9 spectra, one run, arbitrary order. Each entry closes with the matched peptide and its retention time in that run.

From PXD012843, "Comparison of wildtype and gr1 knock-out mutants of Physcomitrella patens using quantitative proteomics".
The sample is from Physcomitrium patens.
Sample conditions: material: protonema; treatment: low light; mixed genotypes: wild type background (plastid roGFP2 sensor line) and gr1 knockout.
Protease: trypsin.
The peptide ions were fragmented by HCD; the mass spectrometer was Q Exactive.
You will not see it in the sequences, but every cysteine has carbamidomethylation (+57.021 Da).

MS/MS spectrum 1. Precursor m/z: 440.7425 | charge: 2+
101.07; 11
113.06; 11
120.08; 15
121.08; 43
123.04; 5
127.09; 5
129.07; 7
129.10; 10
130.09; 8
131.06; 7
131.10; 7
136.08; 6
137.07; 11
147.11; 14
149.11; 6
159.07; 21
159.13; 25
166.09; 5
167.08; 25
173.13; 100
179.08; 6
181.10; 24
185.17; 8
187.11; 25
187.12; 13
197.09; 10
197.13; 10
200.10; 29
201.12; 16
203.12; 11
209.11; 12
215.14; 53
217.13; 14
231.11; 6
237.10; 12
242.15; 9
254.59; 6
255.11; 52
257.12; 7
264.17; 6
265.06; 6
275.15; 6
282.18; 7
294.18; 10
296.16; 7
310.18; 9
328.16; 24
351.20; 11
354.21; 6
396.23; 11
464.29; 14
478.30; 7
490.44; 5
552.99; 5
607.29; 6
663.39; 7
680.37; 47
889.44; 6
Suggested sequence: SLSELGFK
P(correct): 0.98
Identified fragments:
ion	m/z
Imm-F	120.08
y1-18	129.10
y1-17	130.09
y1	147.11
a2	173.13
b2	201.12
y2	294.18
y3	351.20
y4	464.29
y6	680.37
Eluted at 106.5 min

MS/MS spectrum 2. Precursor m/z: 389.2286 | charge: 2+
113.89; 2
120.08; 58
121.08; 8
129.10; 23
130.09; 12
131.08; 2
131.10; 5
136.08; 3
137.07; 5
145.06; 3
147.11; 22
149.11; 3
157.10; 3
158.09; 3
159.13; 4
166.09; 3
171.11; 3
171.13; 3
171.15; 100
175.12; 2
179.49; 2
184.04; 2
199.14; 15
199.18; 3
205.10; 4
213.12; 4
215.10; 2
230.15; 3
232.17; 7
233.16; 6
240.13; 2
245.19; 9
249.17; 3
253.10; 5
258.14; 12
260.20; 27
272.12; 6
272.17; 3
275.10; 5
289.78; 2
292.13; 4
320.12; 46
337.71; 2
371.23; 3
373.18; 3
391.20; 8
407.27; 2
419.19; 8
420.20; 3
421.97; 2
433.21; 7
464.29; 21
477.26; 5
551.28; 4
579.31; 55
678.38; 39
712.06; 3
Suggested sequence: VVDGFIK
P(correct): 0.99
Identified fragments:
ion	m/z
Imm-F	120.08
y1-18	129.10
y1-17	130.09
y1	147.11
a2	171.15
b2	199.14
int GF	205.10
int VD	215.10
y2	260.20
int VDG	272.12
int DGF	320.12
y3	407.27
int VDGF	419.19
int DGFI	433.21
y4	464.29
y5	579.31
y6	678.38
Eluted at 83.6 min

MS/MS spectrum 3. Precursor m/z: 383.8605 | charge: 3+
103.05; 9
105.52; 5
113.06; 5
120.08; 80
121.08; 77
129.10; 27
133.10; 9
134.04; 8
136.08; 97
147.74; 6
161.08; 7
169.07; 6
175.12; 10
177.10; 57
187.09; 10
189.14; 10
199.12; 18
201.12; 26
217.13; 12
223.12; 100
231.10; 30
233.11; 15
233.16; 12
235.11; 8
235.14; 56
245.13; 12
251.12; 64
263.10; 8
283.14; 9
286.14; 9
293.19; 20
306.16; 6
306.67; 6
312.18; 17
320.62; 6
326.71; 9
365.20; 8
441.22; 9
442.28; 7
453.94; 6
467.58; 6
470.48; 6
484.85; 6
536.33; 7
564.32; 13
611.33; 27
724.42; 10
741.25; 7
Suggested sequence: YFDLGIEHR
P(correct): 0.95
Identified fragments:
ion	m/z
Imm-F	120.08
Imm-Y	136.08
y1	175.12
a2	283.14
int DLG	286.14
y5^2	306.16
y2	312.18
y3	441.22
y5	611.33
y6	724.42
Eluted at 109.3 min

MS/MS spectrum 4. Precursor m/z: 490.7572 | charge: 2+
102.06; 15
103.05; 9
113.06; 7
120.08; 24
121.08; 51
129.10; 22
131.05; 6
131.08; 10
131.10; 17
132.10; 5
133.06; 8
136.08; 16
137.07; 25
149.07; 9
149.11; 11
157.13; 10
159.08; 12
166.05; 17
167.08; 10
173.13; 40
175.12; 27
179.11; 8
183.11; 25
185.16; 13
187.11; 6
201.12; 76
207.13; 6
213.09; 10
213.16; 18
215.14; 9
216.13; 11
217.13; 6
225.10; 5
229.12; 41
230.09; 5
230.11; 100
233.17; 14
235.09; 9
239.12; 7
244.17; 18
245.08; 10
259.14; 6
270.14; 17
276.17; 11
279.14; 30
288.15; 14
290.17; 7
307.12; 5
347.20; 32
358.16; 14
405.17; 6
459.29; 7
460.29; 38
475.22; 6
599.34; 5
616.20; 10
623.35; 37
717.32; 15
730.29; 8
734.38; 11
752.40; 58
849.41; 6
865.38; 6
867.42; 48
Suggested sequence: LDEYLATR
P(correct): 0.99
Identified fragments:
ion	m/z
Imm-E	102.06
Imm-Y	136.08
y1	175.12
a2	201.12
b2	229.12
y2-17	259.14
y2	276.17
y3	347.20
b3	358.16
y4	460.29
y5	623.35
y6-18	734.38
y6	752.40
y7-18	849.41
y7	867.42
Eluted at 82.1 min

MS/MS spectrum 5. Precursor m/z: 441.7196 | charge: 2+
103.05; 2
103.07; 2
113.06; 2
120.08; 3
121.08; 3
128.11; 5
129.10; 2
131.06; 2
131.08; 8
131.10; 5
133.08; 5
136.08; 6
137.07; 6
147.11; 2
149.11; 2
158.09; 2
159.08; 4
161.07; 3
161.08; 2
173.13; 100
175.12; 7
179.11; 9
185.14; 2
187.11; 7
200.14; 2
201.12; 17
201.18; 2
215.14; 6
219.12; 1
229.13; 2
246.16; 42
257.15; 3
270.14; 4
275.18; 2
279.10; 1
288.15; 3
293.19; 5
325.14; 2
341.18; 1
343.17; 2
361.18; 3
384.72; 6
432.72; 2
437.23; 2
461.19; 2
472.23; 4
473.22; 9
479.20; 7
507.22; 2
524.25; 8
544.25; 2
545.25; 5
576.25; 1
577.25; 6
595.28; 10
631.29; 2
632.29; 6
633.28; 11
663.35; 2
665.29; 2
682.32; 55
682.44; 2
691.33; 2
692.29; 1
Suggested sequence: SLSAYDAR
P(correct): 0.99
Identified fragments:
ion	m/z
int SA-28	131.08
Imm-Y	136.08
y1-17	158.09
int SA	159.08
a2	173.13
y1	175.12
b2	201.12
y2-17	229.13
y2	246.16
b3-18	270.14
int YD	279.10
b3	288.15
b4-18	341.18
y3-18	343.17
y3	361.18
prec-18^2	432.72
y4-17	507.22
y4	524.25
y5	595.28
y6-17	665.29
y6	682.32
Eluted at 52.2 min

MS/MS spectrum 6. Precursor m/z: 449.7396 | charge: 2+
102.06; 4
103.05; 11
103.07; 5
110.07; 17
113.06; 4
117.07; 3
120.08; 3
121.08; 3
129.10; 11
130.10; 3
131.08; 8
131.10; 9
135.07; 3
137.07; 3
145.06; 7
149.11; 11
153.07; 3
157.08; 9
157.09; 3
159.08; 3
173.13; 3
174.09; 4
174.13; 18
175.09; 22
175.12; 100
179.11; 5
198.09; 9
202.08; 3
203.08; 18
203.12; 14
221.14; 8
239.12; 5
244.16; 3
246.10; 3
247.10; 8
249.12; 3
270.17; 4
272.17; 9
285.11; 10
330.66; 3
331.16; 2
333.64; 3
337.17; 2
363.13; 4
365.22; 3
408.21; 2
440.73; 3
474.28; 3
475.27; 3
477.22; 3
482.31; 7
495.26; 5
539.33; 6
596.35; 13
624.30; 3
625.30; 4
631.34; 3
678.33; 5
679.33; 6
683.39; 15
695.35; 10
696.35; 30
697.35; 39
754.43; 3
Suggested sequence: GSASGGPIPR
P(correct): 0.99
Identified fragments:
ion	m/z
a2	117.07
b2	145.06
y1	175.12
b3-18	198.09
int SGG	202.08
y5^2	270.17
y2	272.17
b4-18	285.11
prec-18^2	440.73
y4	482.31
y5	539.33
y6	596.35
y7	683.39
y8	754.43
Eluted at 41.4 min

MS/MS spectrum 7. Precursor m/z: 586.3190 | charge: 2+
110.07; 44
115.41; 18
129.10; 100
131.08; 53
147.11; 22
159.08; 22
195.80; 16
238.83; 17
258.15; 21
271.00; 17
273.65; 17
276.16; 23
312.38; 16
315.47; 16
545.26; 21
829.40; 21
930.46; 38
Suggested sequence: KITVGQGPDEK
P(correct): 0.99
Identified fragments:
ion	m/z
y1-18	129.10
y1	147.11
y2-18	258.15
y2	276.16
y5	545.26
y8	829.40
y9	930.46
Eluted at 35.7 min

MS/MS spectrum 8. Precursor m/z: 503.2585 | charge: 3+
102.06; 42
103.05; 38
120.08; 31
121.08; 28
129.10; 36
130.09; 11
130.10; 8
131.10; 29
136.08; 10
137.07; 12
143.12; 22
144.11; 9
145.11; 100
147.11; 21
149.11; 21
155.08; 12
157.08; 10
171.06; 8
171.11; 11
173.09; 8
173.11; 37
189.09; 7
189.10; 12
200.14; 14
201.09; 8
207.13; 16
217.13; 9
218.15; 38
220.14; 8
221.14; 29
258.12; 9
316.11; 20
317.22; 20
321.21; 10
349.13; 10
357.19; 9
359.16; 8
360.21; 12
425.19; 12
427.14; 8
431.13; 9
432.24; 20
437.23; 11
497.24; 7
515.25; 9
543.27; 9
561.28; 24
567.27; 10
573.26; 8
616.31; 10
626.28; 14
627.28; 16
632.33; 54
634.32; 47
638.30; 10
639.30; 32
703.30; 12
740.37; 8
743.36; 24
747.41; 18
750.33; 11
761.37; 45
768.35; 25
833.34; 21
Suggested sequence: FKETAGIEAEDVAK
P(correct): 0.99
Identified fragments:
ion	m/z
Imm-E	102.06
Imm-F	120.08
y1-18	129.10
y1-17	130.09
y1	147.11
y2-18	200.14
y2	218.15
int AED	316.11
y3	317.22
int ETAG	359.16
y4	432.24
y5-18	543.27
y5	561.28
b6-18	616.31
y6	632.33
b6	634.32
y7-18	743.36
b7	747.41
y7	761.37
Eluted at 78.8 min

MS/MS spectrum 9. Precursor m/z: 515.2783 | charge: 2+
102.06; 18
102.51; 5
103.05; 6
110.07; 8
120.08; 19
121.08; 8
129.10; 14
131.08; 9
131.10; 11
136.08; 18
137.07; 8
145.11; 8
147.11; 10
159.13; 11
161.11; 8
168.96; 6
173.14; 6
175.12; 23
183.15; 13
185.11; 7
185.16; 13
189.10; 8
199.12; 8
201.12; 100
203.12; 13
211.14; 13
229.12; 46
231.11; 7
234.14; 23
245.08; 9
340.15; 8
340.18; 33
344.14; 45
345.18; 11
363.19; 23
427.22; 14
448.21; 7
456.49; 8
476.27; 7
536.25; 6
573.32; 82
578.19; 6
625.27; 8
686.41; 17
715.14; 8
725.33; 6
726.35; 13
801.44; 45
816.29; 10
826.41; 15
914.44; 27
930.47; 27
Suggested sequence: VEDLPIESK
P(correct): 0.99
Identified fragments:
ion	m/z
Imm-E	102.06
y1-18	129.10
y1	147.11
int LP-28	183.15
a2	201.12
int LP	211.14
b2	229.12
y2	234.14
int ED	245.08
int PIE	340.18
b3	344.14
y3-18	345.18
y3	363.19
int PIES	427.22
y4	476.27
y5	573.32
y6	686.41
y7	801.44
y8	930.47
Eluted at 86.0 min